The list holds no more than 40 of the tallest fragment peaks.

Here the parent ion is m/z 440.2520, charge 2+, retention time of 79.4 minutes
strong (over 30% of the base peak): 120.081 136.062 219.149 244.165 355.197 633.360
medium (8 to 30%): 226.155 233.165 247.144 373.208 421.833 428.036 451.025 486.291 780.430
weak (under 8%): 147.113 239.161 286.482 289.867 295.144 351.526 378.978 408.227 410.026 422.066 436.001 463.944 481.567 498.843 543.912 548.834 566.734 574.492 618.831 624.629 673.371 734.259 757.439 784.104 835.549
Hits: {"VFFIEPK": "99%"}
Modified residues: none | Calculated mass: 878.4902 Da | Explained intensity: 64% | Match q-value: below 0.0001 | Observed mass: 878.489 Da | Residues the ladder does not order: none
Matched peaks:
* 219.149 = a(2)+
* 244.165 = y(2)+
* 120.081 = imm F
* 633.360 = y(5)+
* 355.197 = y(3)-H2O+
* 247.144 = b(2)+
* 780.430 = y(6)+
* 226.155 = y(2)-H2O+
* 486.291 = y(4)+
* 373.208 = y(3)+
* 295.144 = FF internal
* 408.227 = FFI internal
* 147.113 = y(1)+

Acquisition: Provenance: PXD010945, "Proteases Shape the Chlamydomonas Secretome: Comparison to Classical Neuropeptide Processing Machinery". Species of origin: Chlamydomonas reinhardtii. Soluble mating secretome separated by SDS-PAGE, gel slices in-gel digested with trypsin; nanoUPLC C18 reversed-phase, 3-35% acetonitrile gradient, Orbitrap Fusion DDA; Mascot search. Recorded for this sample: material: soluble secretome of mating gametes; extract: SDS-PAGE gel slice, tryptic digest. Proteins were proteolysed with trypsin. The experiment used Orbitrap Fusion as its mass spectrometer.